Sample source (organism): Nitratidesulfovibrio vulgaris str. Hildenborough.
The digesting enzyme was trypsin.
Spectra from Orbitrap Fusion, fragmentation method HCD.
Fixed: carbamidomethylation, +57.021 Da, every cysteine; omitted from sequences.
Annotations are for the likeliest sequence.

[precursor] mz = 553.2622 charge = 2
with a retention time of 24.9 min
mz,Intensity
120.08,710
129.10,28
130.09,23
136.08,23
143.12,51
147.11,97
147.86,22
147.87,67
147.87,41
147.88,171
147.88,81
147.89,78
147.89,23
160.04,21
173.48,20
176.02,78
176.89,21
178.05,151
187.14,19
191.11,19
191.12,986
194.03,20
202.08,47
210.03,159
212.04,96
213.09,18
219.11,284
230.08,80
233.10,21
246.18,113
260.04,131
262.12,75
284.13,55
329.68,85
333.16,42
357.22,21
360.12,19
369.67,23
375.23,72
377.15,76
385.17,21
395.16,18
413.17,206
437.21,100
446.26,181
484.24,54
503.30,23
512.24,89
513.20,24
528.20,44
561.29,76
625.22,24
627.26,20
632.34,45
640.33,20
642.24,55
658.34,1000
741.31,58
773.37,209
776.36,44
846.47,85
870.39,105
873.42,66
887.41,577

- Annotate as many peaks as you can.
  120.08 (imm(F)) | 129.10 (y1-H2O+) | 130.09 (y1-NH3+) | 147.11 (y1+) | 191.12 (a2+) | 202.08 (internal ND-CO) | 213.09 (internal DP) | 219.11 (b2+) | 230.08 (internal ND) | 246.18 (y2+) | 262.12 (internal FN) | 284.13 (internal PDA) | 329.68 (y6++) | 333.16 (b3+) | 357.22 (y3-H2O+) | 375.23 (y3+) | 377.15 (internal FND) | 413.17 (internal PDAE) | 446.26 (y4+) | 512.24 (internal PDAEV) | 561.29 (y5+) | 640.33 (y6-H2O+) | 658.34 (y6+) | 773.37 (y7+) | 870.39 (y8-NH3+) | 887.41 (y8+)

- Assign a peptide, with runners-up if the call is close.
  AFNDPDAEVK (0.99)

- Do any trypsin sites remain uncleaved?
  None present.

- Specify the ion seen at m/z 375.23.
  For m/z 375.23, the assignment is y3+: the last 3 residues (EVK), charge 1+.

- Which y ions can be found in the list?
  y1, y2, y3, y4, y5, y6, y7 and y8.